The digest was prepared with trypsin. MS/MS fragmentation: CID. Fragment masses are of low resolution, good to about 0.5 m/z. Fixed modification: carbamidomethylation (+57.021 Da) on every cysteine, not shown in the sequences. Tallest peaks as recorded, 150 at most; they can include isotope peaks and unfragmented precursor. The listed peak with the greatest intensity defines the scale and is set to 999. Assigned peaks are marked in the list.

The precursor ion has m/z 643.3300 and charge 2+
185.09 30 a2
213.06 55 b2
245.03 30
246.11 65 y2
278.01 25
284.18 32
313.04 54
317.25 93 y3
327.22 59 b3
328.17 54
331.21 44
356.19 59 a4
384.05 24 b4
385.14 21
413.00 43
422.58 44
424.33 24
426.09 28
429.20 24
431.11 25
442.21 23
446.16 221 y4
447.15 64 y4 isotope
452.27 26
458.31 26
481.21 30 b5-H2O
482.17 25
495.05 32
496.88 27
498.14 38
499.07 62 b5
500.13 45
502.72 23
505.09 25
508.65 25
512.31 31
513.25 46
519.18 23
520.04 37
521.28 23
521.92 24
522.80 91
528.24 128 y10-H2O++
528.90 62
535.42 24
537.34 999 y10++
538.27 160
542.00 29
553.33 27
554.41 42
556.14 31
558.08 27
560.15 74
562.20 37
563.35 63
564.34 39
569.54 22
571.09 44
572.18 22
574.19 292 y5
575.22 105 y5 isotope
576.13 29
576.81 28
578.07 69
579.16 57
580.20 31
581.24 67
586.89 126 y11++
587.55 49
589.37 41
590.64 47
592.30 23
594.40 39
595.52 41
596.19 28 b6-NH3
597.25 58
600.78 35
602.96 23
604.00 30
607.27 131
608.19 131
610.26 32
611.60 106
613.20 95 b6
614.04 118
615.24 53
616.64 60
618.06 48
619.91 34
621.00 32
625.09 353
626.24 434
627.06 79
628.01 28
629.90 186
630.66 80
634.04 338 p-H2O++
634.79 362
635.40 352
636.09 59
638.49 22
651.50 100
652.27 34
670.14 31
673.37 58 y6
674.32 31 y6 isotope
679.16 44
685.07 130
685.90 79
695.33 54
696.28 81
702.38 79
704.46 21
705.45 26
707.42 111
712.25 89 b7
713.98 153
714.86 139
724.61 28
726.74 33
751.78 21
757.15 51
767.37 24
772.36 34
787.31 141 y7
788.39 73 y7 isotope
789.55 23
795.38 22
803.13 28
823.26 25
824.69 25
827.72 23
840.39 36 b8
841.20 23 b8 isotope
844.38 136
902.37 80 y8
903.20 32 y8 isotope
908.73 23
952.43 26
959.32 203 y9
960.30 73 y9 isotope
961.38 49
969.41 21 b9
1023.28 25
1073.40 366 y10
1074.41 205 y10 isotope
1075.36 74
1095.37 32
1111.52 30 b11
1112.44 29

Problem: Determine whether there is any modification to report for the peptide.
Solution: No, nothing to report.

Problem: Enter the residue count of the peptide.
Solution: It has 12 residues.

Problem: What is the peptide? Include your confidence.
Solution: IVNGDNVQEAAR [near certain]

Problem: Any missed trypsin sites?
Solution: Zero missed sites.